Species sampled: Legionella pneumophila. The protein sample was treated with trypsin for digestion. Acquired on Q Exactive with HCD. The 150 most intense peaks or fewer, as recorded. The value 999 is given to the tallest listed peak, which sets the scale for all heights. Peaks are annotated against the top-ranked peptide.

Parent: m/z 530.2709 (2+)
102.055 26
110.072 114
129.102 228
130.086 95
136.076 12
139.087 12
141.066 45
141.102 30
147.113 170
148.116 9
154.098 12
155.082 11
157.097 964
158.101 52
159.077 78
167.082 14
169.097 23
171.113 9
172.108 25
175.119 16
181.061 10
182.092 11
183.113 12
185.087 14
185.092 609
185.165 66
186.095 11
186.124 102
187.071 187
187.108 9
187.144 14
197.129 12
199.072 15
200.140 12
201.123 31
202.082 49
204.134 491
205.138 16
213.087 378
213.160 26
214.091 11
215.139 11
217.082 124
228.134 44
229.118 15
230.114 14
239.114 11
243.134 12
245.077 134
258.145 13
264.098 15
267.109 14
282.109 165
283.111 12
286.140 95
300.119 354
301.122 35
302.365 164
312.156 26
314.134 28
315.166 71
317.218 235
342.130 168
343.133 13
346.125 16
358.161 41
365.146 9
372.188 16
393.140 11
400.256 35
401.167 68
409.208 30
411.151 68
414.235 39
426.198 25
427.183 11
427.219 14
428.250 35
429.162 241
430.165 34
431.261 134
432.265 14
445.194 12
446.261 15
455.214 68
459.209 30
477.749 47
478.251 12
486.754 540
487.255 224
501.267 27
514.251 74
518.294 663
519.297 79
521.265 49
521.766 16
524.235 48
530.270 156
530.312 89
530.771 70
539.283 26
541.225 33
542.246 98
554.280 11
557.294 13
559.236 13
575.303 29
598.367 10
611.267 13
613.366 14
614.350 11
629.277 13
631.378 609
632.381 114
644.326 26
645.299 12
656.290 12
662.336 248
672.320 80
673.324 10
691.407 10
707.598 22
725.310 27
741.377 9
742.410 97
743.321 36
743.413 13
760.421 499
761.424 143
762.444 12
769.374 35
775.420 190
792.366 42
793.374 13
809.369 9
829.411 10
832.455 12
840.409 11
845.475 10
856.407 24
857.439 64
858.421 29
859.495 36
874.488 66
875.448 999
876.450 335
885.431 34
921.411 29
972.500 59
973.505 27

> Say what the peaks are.
| m/z | ion |
|---|---|
| 875.448 | y8 |
| 157.097 | a2 |
| 518.294 | y5 |
| 185.092 | b2 |
| 631.378 | y6 |
| 486.754 | y9 2+ |
| 760.421 | y7 |
| 204.134 | y2 |
| 213.087 | PD internal |
| 300.119 | b3 |
| 876.450 | y8 iso1 |
| 429.162 | b4 |
| 317.218 | y3 |
| 129.102 | y1-H2O |
| 487.255 | y9 2+ iso1 |
| 147.113 | y1 |
| 342.130 | PDE internal |
| 282.109 | b3-H2O |
| 530.270 | parent 2+ |
| 761.424 | y7 iso1 |
| 245.077 | DE internal |
| 431.261 | y4 |
| 217.082 | DE-CO internal |
| 632.381 | y6 iso1 |
| 186.124 | y2-H2O |
| 542.246 | b5 |
| 742.410 | y7-H2O |
| 130.086 | y1-NH3 |
| 519.297 | y5 iso1 |
| 514.251 | a5 |
| 315.166 | LSN internal |
| 530.771 | parent 2+ iso1 |
| 411.151 | b4-H2O |
| 455.214 | PDEL internal |
| 401.167 | a4 |
| 857.439 | y8-H2O |
| 972.500 | y9 |
| 158.101 | a2 iso1 |
| 521.265 | parent-H2O 2+ |
| 202.082 | SN internal |
| 524.235 | b5-H2O |
| 477.749 | y9-H2O 2+ |
| 228.134 | NL internal |
| 358.161 | DEL internal |
| 414.235 | y4-NH3 |
| 743.321 | b7 |
| 301.122 | b3 iso1 |
| 428.250 | LSNL internal |
| 430.165 | b4 iso1 |
| 201.123 | LS internal |
| 858.421 | y8-NH3 |
| 725.310 | b7-H2O |
| 973.505 | y9 iso1 |
| 501.267 | y5-NH3 |
| 102.055 | E immonium |
| 856.407 | b8 |
| 205.138 | y2 iso1 |
| 372.188 | SNLG internal |
| 521.766 | parent-H2O 2+ iso1 |
| 613.366 | y6-H2O |
| 167.082 | b2-H2O |
| 432.265 | y4 iso1 |
| 629.277 | b6 |
| 743.413 | y7-H2O iso1 |
| 343.133 | PDE internal iso1 |
| 611.267 | b6-H2O |
| 445.194 | DELS internal |
| 200.140 | NL-CO internal |
| 243.134 | EL internal |
| 478.251 | y9-H2O 2+ iso1 |
| 183.113 | LS-H2O internal |
| 283.111 | b3-H2O iso1 |
| 656.290 | PDELSN internal |
| 215.139 | EL-CO internal |
| 186.095 | b2 iso1 |
| 214.091 | PD internal iso1 |
| 614.350 | y6-NH3 |
| 148.116 | y1 iso1 |
| 187.108 | y2-NH3 |
| 171.113 | LG internal |

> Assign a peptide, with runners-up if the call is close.
1) SPDELSNLGK - 0.99

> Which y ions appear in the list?
y1, y2, y3, y4, y5, y6, y7, y8 and y9.

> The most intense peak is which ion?
m/z: 875.448 | Ion: y8 | Description: the last 8 residues (DELSNLGK), charge 1+

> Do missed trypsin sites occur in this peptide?
None.

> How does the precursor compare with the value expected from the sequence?
The calculated m/z is 530.2695, so the error is +2.7 ppm.